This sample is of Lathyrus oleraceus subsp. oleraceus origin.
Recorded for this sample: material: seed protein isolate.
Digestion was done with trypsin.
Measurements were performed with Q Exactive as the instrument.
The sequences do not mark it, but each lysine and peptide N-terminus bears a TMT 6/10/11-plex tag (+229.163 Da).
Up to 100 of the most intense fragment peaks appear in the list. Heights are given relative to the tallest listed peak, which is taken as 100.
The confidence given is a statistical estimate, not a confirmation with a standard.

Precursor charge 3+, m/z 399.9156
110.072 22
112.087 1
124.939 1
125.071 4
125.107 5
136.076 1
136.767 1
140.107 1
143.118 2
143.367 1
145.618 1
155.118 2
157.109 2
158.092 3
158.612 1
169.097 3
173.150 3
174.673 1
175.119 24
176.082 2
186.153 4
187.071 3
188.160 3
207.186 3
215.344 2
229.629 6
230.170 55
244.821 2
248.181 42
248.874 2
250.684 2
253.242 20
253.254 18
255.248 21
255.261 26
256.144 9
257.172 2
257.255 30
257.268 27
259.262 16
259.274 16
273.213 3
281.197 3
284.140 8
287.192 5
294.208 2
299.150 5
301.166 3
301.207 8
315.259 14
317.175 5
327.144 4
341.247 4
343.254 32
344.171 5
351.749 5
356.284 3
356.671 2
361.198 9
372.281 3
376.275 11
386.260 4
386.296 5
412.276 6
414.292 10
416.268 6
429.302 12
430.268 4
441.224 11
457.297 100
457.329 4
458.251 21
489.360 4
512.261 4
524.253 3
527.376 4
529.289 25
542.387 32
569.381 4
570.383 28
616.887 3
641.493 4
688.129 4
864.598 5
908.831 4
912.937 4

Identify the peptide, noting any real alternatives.
LNIVAPWR
Est. probability: 99%

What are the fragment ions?
175.119 [y1], 361.198 [y2], 458.251 [y3], 229.629 [y3^2], 529.289 [y4], 343.254 [b1], 457.297 [b2], 570.383 [b3], 157.109 [y1-H2O], 158.092 [y1-NH3], 344.171 [y2-NH3], 441.224 [y3-NH3], 512.261 [y4-NH3], 315.259 [a1], 429.302 [a2], 542.387 [a3], 112.087 [imm R-NH3], 230.170 [whole tag]

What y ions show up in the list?
y1, y2, y3 and y4.

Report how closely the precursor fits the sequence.
The calculated value is m/z 399.9150, and the resulting error is +1.4 ppm.

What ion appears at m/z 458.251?
The ion at m/z 458.251 is y3, corresponding to the last 3 residues (PWR), charge 1+.

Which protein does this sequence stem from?
argininosuccinate synthase (KIW84_042023, A0A9D4XBQ5, Pisum sativum), residues 217 to 224; the same sequence is also encoded elsewhere (other genes: 3).